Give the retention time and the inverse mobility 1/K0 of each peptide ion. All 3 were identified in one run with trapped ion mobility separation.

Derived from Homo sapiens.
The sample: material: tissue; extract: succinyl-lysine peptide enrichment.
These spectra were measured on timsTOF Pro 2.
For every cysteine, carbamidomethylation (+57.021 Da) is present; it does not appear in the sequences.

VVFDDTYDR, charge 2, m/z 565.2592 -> 1/K0 0.881, RT 20.8 min
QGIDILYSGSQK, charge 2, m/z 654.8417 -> 1/K0 0.947, RT 30.4 min
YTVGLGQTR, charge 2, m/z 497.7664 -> 1/K0 0.845, RT 16.2 min